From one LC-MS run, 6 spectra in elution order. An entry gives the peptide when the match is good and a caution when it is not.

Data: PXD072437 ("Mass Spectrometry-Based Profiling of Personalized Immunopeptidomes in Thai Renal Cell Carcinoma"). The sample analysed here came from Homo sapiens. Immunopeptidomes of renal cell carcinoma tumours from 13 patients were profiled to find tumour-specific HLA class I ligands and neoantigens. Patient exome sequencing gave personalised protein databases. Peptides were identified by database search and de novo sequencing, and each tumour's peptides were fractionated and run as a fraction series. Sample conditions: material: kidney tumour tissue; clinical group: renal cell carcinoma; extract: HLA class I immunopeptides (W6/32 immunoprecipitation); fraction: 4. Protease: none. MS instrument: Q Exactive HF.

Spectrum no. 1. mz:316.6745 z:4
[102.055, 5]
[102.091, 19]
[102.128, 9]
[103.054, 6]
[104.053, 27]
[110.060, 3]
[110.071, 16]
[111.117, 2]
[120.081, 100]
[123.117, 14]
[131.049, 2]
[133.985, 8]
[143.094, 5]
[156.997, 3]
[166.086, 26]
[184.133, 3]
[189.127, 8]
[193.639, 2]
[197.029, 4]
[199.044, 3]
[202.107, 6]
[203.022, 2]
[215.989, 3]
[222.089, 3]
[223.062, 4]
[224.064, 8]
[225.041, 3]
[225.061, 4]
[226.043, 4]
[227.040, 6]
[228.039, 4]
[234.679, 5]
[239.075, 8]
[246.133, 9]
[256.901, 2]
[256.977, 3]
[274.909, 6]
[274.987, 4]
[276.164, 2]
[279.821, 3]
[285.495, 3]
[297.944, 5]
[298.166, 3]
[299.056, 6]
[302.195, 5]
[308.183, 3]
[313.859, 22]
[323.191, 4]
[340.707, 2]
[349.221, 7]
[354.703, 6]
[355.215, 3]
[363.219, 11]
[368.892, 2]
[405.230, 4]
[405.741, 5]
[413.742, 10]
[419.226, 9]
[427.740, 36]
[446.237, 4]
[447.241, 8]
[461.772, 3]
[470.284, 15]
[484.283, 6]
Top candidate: KRFRHELMF
Certainty: 90%
Modifications: none
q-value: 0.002
Fragment assignments:
y1	166.086
b5 2+	363.219
b6 2+	427.740
b6 3+	285.495
b7 2+	484.283
b7 3+	323.191
b5-NH3 2+	354.703
b6-NH3 2+	419.226
E immonium	102.055
M immonium	104.053
H immonium	110.071
F immonium	120.081

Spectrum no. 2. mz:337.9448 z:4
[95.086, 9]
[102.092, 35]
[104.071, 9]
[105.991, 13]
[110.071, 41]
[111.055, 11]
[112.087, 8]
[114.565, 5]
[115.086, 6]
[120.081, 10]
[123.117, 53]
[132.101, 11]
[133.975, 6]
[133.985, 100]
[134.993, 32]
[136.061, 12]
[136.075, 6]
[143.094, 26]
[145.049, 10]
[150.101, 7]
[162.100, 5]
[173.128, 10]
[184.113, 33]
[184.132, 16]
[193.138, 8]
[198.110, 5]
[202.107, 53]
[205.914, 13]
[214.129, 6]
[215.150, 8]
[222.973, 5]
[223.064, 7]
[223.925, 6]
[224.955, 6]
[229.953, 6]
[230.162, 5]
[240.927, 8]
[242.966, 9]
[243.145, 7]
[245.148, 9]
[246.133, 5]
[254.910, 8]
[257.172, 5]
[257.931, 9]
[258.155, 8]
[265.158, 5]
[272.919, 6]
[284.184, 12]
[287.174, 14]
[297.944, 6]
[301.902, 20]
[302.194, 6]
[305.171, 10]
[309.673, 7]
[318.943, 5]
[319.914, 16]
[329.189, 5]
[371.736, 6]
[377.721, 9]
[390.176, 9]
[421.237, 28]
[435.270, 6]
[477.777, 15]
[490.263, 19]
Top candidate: RTHSLRYFRL
Certainty: 90%
Modifications: none
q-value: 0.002
Fragment assignments:
y1	132.101
y3	435.270
y5 2+	377.721
y7 2+	477.777
b2	258.155
b3 2+	198.110
a2	230.162
H immonium	110.071
R-NH3 immonium	112.087
F immonium	120.081
Y immonium	136.075

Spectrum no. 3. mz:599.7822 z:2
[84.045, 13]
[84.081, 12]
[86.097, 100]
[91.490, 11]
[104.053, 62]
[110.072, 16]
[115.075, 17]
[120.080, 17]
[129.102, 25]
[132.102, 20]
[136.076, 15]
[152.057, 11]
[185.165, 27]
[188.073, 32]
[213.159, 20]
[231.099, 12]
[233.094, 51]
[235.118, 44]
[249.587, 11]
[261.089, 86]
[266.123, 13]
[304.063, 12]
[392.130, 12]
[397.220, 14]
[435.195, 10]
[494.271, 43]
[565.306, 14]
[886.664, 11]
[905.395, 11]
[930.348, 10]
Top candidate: MEMLEAPHQL
Certainty: 99%
Modifications: none
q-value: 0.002
Fragment assignments:
y1	132.102
y3	397.220
y4	494.271
y5	565.306
b2	261.089
b3	392.130
a2	233.094
int PH	235.118
int HQ	266.123
int EAPH	435.195
E-H2O immonium	84.045
L/I immonium	86.097
M immonium	104.053
H immonium	110.072

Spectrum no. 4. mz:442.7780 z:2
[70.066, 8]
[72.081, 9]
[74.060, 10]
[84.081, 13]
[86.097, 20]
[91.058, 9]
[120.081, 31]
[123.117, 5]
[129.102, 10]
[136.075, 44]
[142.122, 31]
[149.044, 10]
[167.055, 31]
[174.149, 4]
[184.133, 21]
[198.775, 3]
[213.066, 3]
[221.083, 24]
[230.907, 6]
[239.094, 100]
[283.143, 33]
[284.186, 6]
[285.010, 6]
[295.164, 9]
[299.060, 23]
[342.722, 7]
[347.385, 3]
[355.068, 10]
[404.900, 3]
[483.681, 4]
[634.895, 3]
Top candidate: no reliable match

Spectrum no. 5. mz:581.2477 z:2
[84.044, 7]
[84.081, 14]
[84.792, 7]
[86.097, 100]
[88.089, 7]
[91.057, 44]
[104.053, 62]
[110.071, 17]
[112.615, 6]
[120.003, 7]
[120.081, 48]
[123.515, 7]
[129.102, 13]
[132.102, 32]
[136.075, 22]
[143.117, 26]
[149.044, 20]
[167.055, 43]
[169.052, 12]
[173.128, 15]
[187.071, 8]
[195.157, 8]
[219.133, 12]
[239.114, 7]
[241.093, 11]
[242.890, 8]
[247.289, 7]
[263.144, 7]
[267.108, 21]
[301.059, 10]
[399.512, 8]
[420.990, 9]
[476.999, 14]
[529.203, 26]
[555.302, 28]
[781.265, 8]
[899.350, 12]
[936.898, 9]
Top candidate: HEFDPSADML
Certainty: 90%
Modifications: none
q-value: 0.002
Fragment assignments:
y1	132.102
y2	263.144
b2	267.108
b4	529.203
b8	899.350
a2	239.114
int AD	187.071
E-H2O immonium	84.044
L/I immonium	86.097
M immonium	104.053
H immonium	110.071
F immonium	120.081

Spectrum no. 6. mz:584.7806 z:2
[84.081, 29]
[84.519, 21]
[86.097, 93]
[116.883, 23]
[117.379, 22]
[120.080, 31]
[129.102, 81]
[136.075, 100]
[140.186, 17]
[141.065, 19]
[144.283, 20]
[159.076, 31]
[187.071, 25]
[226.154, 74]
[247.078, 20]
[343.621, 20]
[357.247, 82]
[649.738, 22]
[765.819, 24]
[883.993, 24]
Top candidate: unassigned